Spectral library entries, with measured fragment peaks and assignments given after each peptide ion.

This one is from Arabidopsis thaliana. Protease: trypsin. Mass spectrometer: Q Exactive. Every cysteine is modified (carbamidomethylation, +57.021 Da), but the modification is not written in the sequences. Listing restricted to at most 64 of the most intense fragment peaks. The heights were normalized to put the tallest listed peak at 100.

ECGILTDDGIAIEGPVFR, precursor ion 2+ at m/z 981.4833
<pre>
143.118 6,
175.120 18 [y1+],
181.061 15,
199.108 11,
210.087 11,
226.155 12,
227.103 35,
233.165 7,
238.082 7,
244.166 9,
261.159 7,
272.070 12 [b2-H2O+],
290.081 6 [b2+],
323.208 40,
326.173 18,
329.092 36 [b3-H2O+],
331.144 3 [int. CGI],
347.102 33 [b3+],
414.181 29,
432.192 6,
442.174 7 [b4-H2O+],
566.367 100,
575.331 51 [y5+],
661.333 18,
704.375 20 [y6+],
713.434 18,
776.359 3,
817.465 8 [y7+],
821.266 7,
888.496 36 [y8+],
934.357 4,
962.436 26,
973.587 17,
1058.604 43 [y10+],
1075.517 14,
1173.626 22 [y11+],
1203.577 3,
1246.733 11,
1288.652 28 [y12+],
1294.511 19,
1389.703 49 [y13+],
1502.791 39 [y14+],
1571.897 31
</pre>
Assignment confidence: 99%

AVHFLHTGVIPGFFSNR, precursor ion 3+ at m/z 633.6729
<pre>
136.076 25,
141.066 2 [int. TG-H2O],
143.118 15 [a2+],
155.082 12 [int. PG],
159.077 7 [int. TG],
171.112 4 [b2+],
175.119 19 [y1+],
187.071 4,
201.124 2,
205.097 7 [int. GF],
226.119 5,
233.165 8 [int. FL-CO],
258.143 4,
261.159 4 [int. FL],
302.149 4 [int. PGF],
304.165 8,
308.171 19 [b3+],
338.174 2,
347.179 4,
376.195 4 [y3+],
382.713 8,
398.220 2 [int. HFL],
403.719 2 [b7++],
412.708 8 [y7++],
423.226 10 [b8-H2O++],
425.220 62,
432.231 17 [b8++],
435.238 10,
455.241 9 [b4+],
467.768 9,
482.734 11,
523.264 11 [y4+],
526.251 10,
568.324 7 [b5+],
575.783 9,
670.332 11 [y5+],
690.384 4,
693.335 4,
705.387 4 [b6+],
705.861 24,
727.355 37 [y6+],
783.906 4,
807.385 8 [y7-NH3+],
821.400 4,
824.406 100 [y7+],
863.460 8 [b8+],
962.528 10 [b9+],
977.470 6,
1034.467 8
</pre>
Assignment confidence: 99%